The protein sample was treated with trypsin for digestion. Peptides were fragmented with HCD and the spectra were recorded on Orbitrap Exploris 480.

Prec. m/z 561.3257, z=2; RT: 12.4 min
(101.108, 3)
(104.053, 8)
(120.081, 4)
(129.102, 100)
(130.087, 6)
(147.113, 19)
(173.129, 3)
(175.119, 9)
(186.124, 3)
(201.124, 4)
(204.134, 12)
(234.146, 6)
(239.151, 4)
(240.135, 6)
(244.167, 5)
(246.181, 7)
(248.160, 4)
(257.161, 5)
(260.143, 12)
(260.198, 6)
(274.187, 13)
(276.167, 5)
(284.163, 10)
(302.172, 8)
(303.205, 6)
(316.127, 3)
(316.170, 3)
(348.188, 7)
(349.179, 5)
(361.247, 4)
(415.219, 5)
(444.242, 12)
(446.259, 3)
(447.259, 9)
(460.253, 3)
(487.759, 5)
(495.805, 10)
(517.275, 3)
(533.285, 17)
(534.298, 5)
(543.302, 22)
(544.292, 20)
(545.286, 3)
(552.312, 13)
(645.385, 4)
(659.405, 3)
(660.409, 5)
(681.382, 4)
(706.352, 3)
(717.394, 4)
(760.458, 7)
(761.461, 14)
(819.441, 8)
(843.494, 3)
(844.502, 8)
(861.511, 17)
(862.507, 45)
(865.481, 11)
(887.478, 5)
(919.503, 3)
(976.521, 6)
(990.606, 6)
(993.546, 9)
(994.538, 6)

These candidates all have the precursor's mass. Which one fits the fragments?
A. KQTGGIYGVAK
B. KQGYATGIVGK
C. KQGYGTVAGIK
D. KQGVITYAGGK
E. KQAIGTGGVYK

Result: B, KQGYATGIVGK. Count of matched b and y ions: 4 for A, 9 for B, 7 for C, 5 for D and 4 for E.

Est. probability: 90%
Ion assignments: 101.108 is a1, 129.102 is y1-H2O, 130.087 is y1-NH3, 147.113 is y1, 186.124 is y2-H2O, 204.134 is y2, 239.151 is b2-H2O, 240.135 is b2-NH3, 257.161 is b2, 303.205 is y3, 316.170 is b6-H2O^2+, 552.312 is parent-H2O^2+, 645.385 is y7, 706.352 is b7, 819.441 is b8, 865.481 is y9, 976.521 is y10-NH3, 993.546 is y10
Another precursor seems to contribute: MKTTVIVGGSK, 2+, precursor 560.83. Ions: 234.146 is y2, 260.143 is b2, 348.188 is y4, 447.259 is y5, 659.405 is y7, 760.458 is y8, 861.511 is y9